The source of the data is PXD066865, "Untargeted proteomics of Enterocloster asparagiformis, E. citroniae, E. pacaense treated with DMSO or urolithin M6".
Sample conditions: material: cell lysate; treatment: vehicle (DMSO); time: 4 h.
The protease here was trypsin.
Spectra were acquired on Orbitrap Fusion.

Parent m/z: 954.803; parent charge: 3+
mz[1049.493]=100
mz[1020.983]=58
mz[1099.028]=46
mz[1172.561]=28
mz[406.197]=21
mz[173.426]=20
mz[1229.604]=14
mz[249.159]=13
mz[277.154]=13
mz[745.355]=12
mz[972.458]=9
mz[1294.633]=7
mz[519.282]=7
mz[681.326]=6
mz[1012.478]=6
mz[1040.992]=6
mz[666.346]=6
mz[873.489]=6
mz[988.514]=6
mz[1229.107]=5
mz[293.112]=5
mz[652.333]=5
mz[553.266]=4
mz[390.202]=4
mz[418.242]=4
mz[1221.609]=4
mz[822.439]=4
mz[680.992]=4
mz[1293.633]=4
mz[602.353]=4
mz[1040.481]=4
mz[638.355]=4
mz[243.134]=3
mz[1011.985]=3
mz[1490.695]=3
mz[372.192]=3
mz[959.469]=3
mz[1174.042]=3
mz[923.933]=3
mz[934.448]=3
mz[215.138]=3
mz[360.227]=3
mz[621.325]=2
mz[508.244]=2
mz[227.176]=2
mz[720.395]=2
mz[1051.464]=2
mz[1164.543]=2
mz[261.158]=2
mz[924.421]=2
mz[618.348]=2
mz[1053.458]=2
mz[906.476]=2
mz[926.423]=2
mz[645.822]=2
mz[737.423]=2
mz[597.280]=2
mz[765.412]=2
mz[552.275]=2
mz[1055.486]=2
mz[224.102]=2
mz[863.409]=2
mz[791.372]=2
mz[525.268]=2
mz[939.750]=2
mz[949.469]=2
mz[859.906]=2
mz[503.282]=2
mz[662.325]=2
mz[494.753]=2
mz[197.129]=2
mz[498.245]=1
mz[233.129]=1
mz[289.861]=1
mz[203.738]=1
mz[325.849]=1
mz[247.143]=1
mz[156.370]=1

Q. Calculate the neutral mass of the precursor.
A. A neutral mass of 2861.387 Da follows from (m/z − 1.00728) × 3.

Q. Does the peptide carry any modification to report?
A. No.

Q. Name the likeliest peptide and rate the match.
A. LYELFVGPPELDAEWDDRGIEGVSR
Estimated confidence: very high, 99%

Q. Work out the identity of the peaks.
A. 418.242 -> y4; 873.489 -> y8; 988.514 -> y9; 552.275 -> y10^2+; 745.355 -> y13^2+; 923.933 -> y16^2+; 972.458 -> y17^2+; 1020.983 -> y18^2+; 1049.493 -> y19^2+; 1099.028 -> y20^2+; 1172.561 -> y21^2+; 1229.107 -> y22^2+; 1293.633 -> y23^2+; 277.154 -> b2; 406.197 -> b3; 519.282 -> b4; 666.346 -> b5; 765.412 -> b6; 822.439 -> b7; 1011.985 -> y18-18^2+; 1012.478 -> y18-17^2+; 1040.481 -> y19-18^2+; 249.159 -> a2; 638.355 -> a5; 737.423 -> a6; 215.138 -> internal-EL-28; 243.134 -> internal-EL; 247.143 -> internal-FV; 261.158 -> internal-LF; 293.112 -> internal-YE; 360.227 -> internal-LFV; 372.192 -> internal-ELF-18; 390.202 -> internal-ELF; 553.266 -> internal-YELF; 1229.604 -> y22^2+ iso1

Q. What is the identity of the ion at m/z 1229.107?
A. The peak at m/z 1229.107 comes from y22^2+, that is, the last 22 residues (LFVGPPELDAEWDDRGIEGVSR), charge 2+.

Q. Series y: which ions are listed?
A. y4, y8, y9, y10, y13, y16, y17, y18, y19, y20, y21, y22 and y23.

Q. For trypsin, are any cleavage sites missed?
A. Uncut after R18; total 1.